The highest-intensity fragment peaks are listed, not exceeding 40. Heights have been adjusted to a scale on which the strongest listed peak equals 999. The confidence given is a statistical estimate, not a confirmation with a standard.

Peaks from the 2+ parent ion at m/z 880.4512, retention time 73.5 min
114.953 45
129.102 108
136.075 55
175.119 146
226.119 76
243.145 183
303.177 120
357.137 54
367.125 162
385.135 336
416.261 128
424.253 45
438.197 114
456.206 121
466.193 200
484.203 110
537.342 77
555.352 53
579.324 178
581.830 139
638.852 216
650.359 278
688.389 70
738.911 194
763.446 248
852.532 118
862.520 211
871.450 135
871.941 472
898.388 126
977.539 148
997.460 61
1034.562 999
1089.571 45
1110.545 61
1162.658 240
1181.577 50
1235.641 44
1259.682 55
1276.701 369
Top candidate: [Gln->pyro-Glu]-QGDTVNKGDVIAYIQR (0.99)
Modified residues: cyclisation to pyroglutamate on the N-terminus
Chemical formula: C76H122N22O26
Precursor error: -1.3 ppm
Explained intensity: 89%
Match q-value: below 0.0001
Order not shown by the fragments: Q1-D3
Fragment matches: 136.075 is immonium Y, 175.119 is y_1, 243.145 is int NK, 303.177 is y_2, 357.137 is a_4, 367.125 is b_4-18, 385.135 is b_4, 416.261 is y_3, 456.206 is a_5, 466.193 is b_5-18, 484.203 is b_5, 579.324 is y_4, 581.830 is y_10^2, 638.852 is y_11^2, 650.359 is y_5, 688.389 is y_12^2, 738.911 is y_13^2, 763.446 is y_6, 862.520 is y_7, 871.450 is p-18^2, 871.941 is p-17^2, 898.388 is b_9, 977.539 is y_8, 997.460 is b_10, 1034.562 is y_9, 1110.545 is b_11, 1162.658 is y_10, 1181.577 is b_12, 1259.682 is y_11-17, 1276.701 is y_11

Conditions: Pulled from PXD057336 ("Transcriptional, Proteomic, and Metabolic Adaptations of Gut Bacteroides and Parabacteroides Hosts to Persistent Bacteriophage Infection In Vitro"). The proteins had been digested by trypsin. MS instrument: Orbitrap Exploris 480 | fragmentation: HCD.